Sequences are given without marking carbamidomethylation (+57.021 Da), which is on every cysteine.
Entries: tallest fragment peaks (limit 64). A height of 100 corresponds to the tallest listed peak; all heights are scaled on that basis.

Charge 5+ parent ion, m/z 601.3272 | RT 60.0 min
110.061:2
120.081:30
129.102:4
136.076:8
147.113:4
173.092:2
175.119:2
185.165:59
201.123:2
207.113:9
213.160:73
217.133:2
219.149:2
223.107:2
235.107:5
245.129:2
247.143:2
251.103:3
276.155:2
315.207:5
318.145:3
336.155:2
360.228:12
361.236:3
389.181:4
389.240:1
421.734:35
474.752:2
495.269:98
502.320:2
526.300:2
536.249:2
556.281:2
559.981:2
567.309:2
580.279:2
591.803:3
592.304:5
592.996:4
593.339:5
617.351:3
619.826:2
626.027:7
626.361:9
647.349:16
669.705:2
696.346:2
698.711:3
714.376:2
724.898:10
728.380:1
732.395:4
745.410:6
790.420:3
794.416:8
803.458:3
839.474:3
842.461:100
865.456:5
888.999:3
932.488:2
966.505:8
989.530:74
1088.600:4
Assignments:
mz,ion
175.119,y1 +R
619.826,y11^2
724.898,y13^2 +PL
526.300,y14^3 +K
839.474,y15^2 +T
559.981,y15^3
888.999,y16^2 +V
592.996,y16^3
626.027,y17^3 +V
669.705,y18^3 +M
698.711,y19^3 +S
732.395,y20^3 +T
251.103,b2 +YS
580.279,b5-H2O
790.420,b7-H2O
223.107,a2
120.081,imm F
136.076,imm Y
626.361,y17^3 13C
Peptide: YSFVTPLTSMVVTKPLGESTDVLHKPR, fairly high, 90%
Modifications: none
Mass error: +1.6 ppm
Matched intensity: 14%
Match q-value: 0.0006
Measured neutral mass: 3001.600 Da
Residues whose order the peaks leave open: Y1-S2, F3-L7, P15-L16, G17-P26
Probable second peptide in the scan: AYTAFPDFLR [z=2] - b2 235.107, b3 336.155, y5 647.349, y6 794.416, y7 865.456, y8 966.505

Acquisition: The sample analysed here came from Scophthalmus maximus. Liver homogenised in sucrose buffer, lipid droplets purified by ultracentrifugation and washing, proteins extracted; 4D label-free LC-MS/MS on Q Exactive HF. Sample conditions: material: liver lipid droplets; time: 48 hours post-injection; treatment: PBS injection (control). The protein sample was treated with trypsin for digestion. Acquisition: HCD on Q Exactive HF.